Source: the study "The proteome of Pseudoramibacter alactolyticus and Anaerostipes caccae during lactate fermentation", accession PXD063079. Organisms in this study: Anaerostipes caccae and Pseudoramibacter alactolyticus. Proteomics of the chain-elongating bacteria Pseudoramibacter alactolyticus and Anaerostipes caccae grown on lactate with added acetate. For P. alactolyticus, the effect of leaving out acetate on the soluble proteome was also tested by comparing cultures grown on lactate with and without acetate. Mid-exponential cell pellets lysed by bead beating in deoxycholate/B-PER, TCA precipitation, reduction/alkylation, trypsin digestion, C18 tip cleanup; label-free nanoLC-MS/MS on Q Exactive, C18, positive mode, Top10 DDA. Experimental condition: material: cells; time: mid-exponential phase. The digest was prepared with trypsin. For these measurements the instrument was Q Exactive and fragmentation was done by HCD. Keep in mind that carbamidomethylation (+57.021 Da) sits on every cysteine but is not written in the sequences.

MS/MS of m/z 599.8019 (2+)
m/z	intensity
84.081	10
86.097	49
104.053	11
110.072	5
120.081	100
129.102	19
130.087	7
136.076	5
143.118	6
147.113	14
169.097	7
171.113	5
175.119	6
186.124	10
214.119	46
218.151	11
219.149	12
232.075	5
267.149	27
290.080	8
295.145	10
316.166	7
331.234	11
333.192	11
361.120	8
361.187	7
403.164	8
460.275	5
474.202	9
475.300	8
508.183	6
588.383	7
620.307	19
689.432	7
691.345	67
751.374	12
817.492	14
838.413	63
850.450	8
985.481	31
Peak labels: 147.113 = y1 +K, 218.151 = y2 +A, 331.234 = y3 +L, 460.275 = y4 +E, 620.307 = y5 +C, 691.345 = y6 +A, 838.413 = y7 +F, 985.481 = y8 +F, 214.119 = b3 +GGV, 361.187 = b4 +F, 129.102 = y1-H2O, 130.087 = y1-NH3, 186.124 = a3, 333.192 = a4, 232.075 = internal AC, 267.149 = internal FF-CO, 290.080 = internal CE, 295.145 = internal FF, 361.120 = internal ACE, 403.164 = internal CEL, 474.202 = internal ACEL, 508.183 = internal FACE, 84.081 = imm(K-NH3), 86.097 = imm(L/I), 120.081 = imm(F)
Leading candidate: GGVFFACELAK (0.99)
Mods: only the fixed ones; Elemental formula: C55H83N13O15S; Calculated mass: 1197.5852 Da; Matched intensity: 82%; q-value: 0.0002